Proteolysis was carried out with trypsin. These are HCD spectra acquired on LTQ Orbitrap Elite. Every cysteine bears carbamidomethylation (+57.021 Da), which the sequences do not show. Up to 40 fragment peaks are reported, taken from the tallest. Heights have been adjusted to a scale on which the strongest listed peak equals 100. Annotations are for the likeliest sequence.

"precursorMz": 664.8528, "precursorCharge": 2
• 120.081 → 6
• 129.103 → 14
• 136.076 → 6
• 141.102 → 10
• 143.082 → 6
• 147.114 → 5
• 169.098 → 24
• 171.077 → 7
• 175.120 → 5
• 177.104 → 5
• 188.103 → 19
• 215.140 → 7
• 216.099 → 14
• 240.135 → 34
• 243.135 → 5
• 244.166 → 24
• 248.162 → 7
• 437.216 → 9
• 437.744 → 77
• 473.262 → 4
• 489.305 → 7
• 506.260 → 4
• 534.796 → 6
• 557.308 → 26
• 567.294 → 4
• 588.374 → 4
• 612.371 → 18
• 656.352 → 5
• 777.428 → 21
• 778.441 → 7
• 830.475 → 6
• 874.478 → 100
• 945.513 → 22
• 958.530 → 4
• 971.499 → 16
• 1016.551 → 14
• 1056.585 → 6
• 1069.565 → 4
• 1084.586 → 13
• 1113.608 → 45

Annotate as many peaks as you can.
immonium Y 136.08, PA-CO internal 141.10, AA internal 143.08, PA internal 169.10, y1 175.12, a2 188.10, b2 216.10, PAA internal 240.14, b5-H2O 437.22, y8++ 437.74, y9++ 473.26, y11++ 557.31, y5 567.29, y7 777.43, y8 874.48, y9 945.51, y10 1016.55, y11 1113.61

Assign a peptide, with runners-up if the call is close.
NTPAAPPLYATGR
How sure: confident, 99%

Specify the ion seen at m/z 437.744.
Peak at m/z 437.744, assigned y8++: the last 8 residues (PPLYATGR), charge 2+.

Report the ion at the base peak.
Assignment for m/z 874.478: y8, i.e. the last 8 residues (PPLYATGR), charge 1+.

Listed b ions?
b2.